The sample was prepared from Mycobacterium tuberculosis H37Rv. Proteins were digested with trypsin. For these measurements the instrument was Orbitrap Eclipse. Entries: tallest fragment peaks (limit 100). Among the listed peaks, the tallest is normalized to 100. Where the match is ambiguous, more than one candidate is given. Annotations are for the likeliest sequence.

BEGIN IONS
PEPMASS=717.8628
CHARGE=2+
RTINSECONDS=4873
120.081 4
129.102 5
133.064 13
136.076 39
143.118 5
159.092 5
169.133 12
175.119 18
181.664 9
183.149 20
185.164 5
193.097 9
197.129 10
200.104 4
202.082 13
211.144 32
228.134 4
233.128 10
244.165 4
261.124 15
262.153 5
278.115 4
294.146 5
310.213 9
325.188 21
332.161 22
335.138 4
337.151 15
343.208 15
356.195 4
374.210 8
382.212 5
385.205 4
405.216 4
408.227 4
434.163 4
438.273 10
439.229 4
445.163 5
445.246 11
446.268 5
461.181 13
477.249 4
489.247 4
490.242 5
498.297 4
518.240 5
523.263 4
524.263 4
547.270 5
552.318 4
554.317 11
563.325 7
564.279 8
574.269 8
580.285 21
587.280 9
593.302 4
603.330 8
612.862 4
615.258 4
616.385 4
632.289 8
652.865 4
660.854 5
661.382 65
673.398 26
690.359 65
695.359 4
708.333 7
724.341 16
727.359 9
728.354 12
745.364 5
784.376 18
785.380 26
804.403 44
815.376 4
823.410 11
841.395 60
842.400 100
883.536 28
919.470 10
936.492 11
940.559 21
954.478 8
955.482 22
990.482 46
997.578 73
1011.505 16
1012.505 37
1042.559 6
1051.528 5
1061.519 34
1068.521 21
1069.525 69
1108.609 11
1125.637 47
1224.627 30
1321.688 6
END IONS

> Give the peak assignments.
* 136.08 = imm(Y)
* 159.09 = imm(W)
* 175.12 = y1
* 183.15 = a2
* 211.14 = b2
* 332.16 = int(PYA)
* 343.21 = y3
* 356.20 = b3-H2O
* 374.21 = b3
* 445.25 = b4
* 489.25 = y4-NH3
* 518.24 = int(PYAW)
* 593.30 = y5
* 632.29 = int(PYAWN)
* 690.36 = y6
* 727.36 = b6-H2O
* 745.36 = b6
* 804.40 = y7
* 990.48 = y8
* 1061.52 = y9

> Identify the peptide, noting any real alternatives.
LPYAWNPSYPAR
Confidence in the match: very strong, 99%
Probably co-isolated: IPVQGGPIGGIAISR, 2+, precursor 717.93. Ions: y2 262.15, b3 310.21, b4 438.27, b6 552.32, y7 673.40, y9 883.54, y10 940.56, y11 997.58, y12 1125.64